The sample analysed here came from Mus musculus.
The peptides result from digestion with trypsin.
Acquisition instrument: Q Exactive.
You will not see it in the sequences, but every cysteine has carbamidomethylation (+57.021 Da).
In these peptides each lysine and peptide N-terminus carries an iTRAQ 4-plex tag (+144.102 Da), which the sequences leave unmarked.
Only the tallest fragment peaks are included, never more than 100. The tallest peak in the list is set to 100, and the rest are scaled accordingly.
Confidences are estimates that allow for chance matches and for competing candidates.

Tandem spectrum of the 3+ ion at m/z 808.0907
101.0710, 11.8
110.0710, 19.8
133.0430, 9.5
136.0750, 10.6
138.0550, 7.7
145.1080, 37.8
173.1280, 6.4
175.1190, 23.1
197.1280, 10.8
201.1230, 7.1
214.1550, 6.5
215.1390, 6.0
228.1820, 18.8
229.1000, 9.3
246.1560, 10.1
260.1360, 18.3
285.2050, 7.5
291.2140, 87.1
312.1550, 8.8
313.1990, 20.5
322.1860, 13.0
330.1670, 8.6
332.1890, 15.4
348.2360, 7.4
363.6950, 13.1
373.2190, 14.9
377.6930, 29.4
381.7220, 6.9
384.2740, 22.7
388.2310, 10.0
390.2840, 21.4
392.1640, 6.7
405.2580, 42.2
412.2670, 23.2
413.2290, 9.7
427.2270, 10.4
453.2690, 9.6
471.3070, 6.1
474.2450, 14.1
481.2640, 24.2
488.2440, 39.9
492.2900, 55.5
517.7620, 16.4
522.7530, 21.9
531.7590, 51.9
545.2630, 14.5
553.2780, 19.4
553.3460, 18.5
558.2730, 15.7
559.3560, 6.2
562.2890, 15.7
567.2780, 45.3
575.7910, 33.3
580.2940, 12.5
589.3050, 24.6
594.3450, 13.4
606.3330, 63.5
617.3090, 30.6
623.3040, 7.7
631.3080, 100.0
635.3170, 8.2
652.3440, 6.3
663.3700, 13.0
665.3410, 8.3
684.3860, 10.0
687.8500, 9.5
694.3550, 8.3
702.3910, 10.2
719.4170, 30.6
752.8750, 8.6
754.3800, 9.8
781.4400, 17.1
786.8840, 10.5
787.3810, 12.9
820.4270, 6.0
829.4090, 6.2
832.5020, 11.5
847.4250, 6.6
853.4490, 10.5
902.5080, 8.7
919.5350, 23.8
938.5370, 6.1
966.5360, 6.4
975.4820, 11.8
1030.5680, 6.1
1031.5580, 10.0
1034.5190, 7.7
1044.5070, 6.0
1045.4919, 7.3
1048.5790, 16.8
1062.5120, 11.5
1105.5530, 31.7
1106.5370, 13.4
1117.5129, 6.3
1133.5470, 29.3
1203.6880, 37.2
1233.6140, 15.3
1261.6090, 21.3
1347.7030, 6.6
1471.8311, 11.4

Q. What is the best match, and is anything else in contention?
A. TCRPSTQSAQIESLLNSNK
Certainty: high, 99%
Other contenders: none in contention

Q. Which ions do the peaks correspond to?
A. 291.2140 = y1, 405.2580 = y2, 492.2900 = y3, 606.3330 = y4, 719.4170 = y5, 832.5020 = y6, 919.5350 = y7, 1048.5790 = y8, 246.1560 = b1, 562.2890 = b3, 847.4250 = b6, 975.4820 = b7, 488.2440 = b7++, 1062.5120 = b8, 531.7590 = b8++, 1133.5470 = b9, 567.2780 = b9++, 1261.6090 = b10, 631.3080 = b10++, 687.8500 = b11++, 388.2310 = y2-NH3, 589.3050 = y4-NH3, 702.3910 = y5-NH3, 902.5080 = y7-NH3, 1030.5680 = y8-H2O, 1031.5580 = y8-NH3, 545.2630 = b3-NH3, 829.4090 = b6-H2O, 1044.5070 = b8-H2O, 1045.4919 = b8-NH3, 522.7530 = b8-H2O++, 558.2730 = b9-H2O++, 786.8840 = b13-H2O++, 787.3810 = b13-NH3++, 1034.5190 = a8, 1105.5530 = a9, 1233.6140 = a10, 173.1280 = int SL-CO, 201.1230 = int SL, 312.1550 = int IES-H2O, 330.1670 = int IES, 101.0710 = imm. Q, 133.0430 = imm. C(cam), 145.1080 = whole tag